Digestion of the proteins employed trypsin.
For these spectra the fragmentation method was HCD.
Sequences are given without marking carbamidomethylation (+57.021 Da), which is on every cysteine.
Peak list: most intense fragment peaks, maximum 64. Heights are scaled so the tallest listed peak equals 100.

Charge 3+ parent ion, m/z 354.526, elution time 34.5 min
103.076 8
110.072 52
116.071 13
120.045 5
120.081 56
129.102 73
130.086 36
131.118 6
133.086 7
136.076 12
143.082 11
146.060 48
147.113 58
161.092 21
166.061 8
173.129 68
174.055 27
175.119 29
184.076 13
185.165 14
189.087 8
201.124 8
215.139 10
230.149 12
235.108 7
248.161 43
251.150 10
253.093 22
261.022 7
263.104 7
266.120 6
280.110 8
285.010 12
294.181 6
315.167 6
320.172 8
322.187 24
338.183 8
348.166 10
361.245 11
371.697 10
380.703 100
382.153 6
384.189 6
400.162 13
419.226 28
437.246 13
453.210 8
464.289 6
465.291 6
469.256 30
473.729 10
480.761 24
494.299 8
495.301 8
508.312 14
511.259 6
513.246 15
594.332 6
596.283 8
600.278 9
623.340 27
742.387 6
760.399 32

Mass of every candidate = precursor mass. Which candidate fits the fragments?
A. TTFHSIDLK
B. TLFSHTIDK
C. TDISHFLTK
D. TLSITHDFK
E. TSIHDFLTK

Answer: E (TSIHDFLTK).

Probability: 99%
Peaks accounted for: {"147.113": "y1", "248.161": "y2", "361.245": "y3", "508.312": "y4", "623.340": "y5", "760.399": "y6", "380.703": "y6++", "437.246": "y7++", "480.761": "y8++", "189.087": "b2", "129.102": "y1-H2O", "130.086": "y1-NH3", "230.149": "y2-H2O", "116.071": "y2-NH3++", "742.387": "y6-H2O", "371.697": "y6-H2O++", "161.092": "a2", "173.129": "int. SI-CO", "201.124": "int. SI", "215.139": "int. LT", "235.108": "int. DF-CO", "251.150": "int. IH", "253.093": "int. HD", "263.104": "int. DF", "320.172": "int. SIH-H2O", "338.183": "int. SIH", "400.162": "int. HDF", "453.210": "int. SIHD", "513.246": "int. IHDF", "110.072": "immonium H", "120.081": "immonium F"}